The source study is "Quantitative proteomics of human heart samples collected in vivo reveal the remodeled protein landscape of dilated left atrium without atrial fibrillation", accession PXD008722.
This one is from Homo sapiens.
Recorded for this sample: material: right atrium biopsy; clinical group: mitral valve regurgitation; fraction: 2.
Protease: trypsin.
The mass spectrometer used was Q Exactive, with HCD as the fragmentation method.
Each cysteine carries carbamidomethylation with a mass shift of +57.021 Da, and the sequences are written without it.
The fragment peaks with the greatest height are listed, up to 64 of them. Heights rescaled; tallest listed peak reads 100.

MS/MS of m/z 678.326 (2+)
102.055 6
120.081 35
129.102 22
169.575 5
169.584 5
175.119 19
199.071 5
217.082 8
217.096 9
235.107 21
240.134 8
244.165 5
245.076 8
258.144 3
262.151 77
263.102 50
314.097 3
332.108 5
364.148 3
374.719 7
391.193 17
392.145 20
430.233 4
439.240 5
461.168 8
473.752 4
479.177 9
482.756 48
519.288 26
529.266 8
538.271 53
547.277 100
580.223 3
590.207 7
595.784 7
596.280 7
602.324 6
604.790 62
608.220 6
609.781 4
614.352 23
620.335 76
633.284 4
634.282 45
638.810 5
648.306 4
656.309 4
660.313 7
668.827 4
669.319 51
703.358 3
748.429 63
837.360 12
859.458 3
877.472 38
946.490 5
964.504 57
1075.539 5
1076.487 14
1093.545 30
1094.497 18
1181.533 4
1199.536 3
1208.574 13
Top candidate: FDESEKTKESR
Confidence in the match: very strong, 99%
Chemical formula: C56H90N16O23 | Calculated mass: 1354.6365 Da | Share of listed intensity explained: 87% | Cleavages seen: 10 of 10 | From protein: Endoplasmin (HSP90B1, P14625) | Organism: Homo sapiens | Measured neutral mass: 1354.637 Da | Order taken from the database: none
Explained peaks:
102.055 6 E immonium
120.081 35 F immonium
129.102 22 n/a
169.575 5 n/a
169.584 5 n/a
175.119 19 y1
199.071 5 ES-H2O internal
217.082 8 ES internal
217.096 9 n/a
235.107 21 a2
240.134 8 EK-H2O internal
244.165 5 n/a
245.076 8 DE internal
258.144 3 EK internal
262.151 77 y2
263.102 50 b2
314.097 3 DES-H2O internal
332.108 5 DES internal
364.148 3 a3
374.719 7 y6++
391.193 17 y3
392.145 20 b3
430.233 4 y7-H2O++
439.240 5 y7++
461.168 8 b4-H2O
473.752 4 y8-H2O++
479.177 9 b4
482.756 48 y8++
519.288 26 y4
529.266 8 n/a
538.271 53 y9-H2O++
547.277 100 y9++
580.223 3 a5
590.207 7 b5-H2O
595.784 7 y10-H2O++
596.280 7 y10-NH3++
602.324 6 y5-H2O
604.790 62 y10++
608.220 6 b5
609.781 4 n/a
614.352 23 n/a
620.335 76 y5
633.284 4 n/a
634.282 45 n/a
638.810 5 n/a
648.306 4 n/a
656.309 4 n/a
660.313 7 n/a
668.827 4 n/a
669.319 51 parent-H2O++
703.358 3 n/a
748.429 63 y6
837.360 12 b7
859.458 3 y7-H2O
877.472 38 y7
946.490 5 y8-H2O
964.504 57 y8
1075.539 5 y9-H2O
1076.487 14 b9-H2O
1093.545 30 y9
1094.497 18 b9
1181.533 4 b10
1199.536 3 n/a
1208.574 13 y10